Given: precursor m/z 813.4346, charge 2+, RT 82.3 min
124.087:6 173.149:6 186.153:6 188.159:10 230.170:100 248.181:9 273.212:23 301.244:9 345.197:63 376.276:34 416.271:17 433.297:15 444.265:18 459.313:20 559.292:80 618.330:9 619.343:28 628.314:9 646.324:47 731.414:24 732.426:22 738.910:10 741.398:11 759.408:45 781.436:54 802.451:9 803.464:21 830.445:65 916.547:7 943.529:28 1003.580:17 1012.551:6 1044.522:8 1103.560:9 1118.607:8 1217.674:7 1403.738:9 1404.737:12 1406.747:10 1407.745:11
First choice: [+229.1629]-DVDSLALC[+57.0215]M[+15.9949]K[+229.1629]
Est. probability: 0.99
Other contenders: nothing close
Modified residues: a TMT 6/10/11-plex tag on the N-terminus, carbamidomethylation on C8, oxidation on M9 and a TMT 6/10/11-plex tag on K10
Molecular formula: C63[13C]8H122N14[15N]2O22S2
Monoisotopic mass: 1624.8570 Da
Intensity explained: 83%
Cleavages seen: 9 of 9
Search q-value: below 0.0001
Protein: Fatty-acid amide hydrolase 1 (Faah, O08914)
Protein positions: 286-295
Species: Mus musculus
Observed mass: 1624.855 Da
Residues the ladder does not order: none
Fragment assignments:
- 230.170: tag ion
- 559.292: b3
- 830.445: b6
- 345.197: b1
- 781.436: precursor-64^2
- 646.324: b4
- 759.408: b5
- 376.276: y1
- 619.343: y3-64
- 943.529: b7
- 731.414: a5
- 732.426: y4-64
- 803.464: y5-64
- 459.313: y2-64
- 444.265: b2
- 1003.580: y7-64
- 416.271: a2
- 741.398: b5-18
- 1103.560: b8
- 618.330: a4
- 628.314: b4-18
- 802.451: a6
- 1118.607: y8-64
- 1217.674: y9-64
- 916.547: y6-64

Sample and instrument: Source species: Mus musculus. Conditions of this sample: strain: C57BL/6J background; material: hippocampus; time: postnatal day 20; extract: total proteome (phospho-enrichment flow-through), high-pH reversed-phase fraction; tmt mix: 5 control and 5 Ndr1/2 double knockout hippocampi; fraction: high-pH fraction 4. The digest was prepared with trypsin. The spectra come from Orbitrap Eclipse, and fragmentation was by HCD.